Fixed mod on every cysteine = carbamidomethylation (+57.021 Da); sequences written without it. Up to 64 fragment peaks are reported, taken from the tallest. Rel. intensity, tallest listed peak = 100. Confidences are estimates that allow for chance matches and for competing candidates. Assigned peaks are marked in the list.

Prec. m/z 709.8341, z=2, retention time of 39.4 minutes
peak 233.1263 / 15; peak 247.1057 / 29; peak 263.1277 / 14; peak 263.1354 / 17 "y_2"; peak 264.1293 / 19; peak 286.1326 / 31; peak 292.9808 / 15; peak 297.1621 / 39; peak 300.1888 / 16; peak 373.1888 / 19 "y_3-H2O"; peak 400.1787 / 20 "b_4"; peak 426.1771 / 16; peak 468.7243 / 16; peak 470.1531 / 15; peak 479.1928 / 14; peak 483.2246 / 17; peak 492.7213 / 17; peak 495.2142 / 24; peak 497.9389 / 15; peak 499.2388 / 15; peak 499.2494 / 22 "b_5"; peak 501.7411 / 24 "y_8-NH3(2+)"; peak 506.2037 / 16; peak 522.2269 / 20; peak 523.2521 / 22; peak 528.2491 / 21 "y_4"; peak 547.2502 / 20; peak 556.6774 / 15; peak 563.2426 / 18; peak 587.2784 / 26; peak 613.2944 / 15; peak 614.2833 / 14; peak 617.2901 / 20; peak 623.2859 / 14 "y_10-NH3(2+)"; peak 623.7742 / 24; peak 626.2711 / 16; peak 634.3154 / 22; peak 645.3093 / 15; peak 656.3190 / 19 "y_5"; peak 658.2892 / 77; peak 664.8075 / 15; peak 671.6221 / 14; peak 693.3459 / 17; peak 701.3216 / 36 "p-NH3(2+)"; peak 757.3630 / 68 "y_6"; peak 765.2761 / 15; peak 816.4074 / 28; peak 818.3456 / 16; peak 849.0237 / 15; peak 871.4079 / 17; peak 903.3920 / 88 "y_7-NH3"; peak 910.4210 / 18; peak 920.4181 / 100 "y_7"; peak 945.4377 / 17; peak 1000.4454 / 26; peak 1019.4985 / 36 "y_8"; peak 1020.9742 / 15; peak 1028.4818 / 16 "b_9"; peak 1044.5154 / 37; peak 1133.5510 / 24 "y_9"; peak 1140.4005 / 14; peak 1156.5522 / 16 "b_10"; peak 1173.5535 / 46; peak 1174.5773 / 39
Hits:
#1 GVENVYTQHQPF (0.99)
Calculated mass: 1417.6626 Da
Error: -6.3 ppm
Bonds covered: 8 of 11
Taxon: Homo sapiens
Neutral mass: 1417.654 Da
Residues whose order the peaks leave open: G1-E3, P11-F12

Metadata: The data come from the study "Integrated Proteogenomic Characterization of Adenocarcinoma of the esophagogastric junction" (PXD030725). Sampled organism(s): Homo sapiens. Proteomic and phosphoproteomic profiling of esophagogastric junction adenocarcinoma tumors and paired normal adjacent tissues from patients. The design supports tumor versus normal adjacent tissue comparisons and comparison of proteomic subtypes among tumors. Recorded for this sample: material: esophagogastric junction tissue. Proteolysis was carried out with trypsin. The mass spectrometer used for acquisition was autoflex.